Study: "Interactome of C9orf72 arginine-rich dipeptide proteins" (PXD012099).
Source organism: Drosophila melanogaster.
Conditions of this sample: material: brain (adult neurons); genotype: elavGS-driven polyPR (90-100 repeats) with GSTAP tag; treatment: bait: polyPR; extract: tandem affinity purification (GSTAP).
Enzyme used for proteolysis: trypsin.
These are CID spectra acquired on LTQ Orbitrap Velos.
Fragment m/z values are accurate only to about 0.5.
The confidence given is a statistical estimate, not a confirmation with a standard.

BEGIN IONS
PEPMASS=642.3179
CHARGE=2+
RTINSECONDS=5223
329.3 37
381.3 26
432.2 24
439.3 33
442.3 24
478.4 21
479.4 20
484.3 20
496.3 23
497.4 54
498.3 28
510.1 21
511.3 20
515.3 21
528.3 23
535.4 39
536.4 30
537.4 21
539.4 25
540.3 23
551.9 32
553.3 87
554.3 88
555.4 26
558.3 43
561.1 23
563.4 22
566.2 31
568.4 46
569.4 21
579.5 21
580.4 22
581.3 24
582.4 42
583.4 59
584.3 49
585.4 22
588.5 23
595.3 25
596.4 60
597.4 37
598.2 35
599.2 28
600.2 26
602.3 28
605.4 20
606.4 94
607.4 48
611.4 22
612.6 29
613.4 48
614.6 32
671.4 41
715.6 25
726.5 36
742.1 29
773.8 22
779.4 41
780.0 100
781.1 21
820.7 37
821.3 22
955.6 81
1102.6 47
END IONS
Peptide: DLQNSLGNIFY
Assignment confidence: secure, 99%
Mods: none
Elemental formula: C58H86N14O19
Intensity explained: 16%
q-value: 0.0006
Measured neutral mass: 1282.621 Da
Peak annotations: {"a3 or y2": 329.3, "y3": 442.3, "b5": 558.3, "y5": 613.4, "b6": 671.4, "y6": 726.5, "b9": 955.6, "b10": 1102.6}